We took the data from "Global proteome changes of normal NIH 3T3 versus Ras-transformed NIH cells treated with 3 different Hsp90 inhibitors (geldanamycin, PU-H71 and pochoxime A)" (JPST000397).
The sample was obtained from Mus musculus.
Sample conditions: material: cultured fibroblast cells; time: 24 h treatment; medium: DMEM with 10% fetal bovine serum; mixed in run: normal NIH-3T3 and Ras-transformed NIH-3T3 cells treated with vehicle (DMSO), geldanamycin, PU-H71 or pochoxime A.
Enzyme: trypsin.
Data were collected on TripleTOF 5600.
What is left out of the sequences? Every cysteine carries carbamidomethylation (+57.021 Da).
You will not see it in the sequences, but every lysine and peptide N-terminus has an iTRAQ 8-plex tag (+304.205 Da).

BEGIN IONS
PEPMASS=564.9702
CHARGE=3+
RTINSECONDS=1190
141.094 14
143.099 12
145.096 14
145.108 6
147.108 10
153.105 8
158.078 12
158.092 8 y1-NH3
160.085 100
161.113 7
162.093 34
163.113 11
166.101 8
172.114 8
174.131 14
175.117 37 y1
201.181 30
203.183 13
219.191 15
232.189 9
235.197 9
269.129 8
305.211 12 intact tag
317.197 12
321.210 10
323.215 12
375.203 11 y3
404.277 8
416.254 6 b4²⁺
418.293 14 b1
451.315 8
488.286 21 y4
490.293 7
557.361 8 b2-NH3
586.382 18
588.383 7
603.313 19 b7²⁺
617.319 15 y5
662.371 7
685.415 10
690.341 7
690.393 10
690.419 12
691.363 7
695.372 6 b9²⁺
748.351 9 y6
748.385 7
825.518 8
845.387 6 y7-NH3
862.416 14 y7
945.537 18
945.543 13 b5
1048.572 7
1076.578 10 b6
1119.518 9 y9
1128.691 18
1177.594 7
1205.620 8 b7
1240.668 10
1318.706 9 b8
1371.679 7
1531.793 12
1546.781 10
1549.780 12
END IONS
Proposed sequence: LRQENMELAER
Confidence: firm
Chemical formula: C63[13C]7H121N22[15N]O23S | Monoisotopic mass: 1691.8932 Da | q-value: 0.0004 | Precursor neutral mass: 1691.889 Da | Residues whose order the peaks leave open: Q3-E4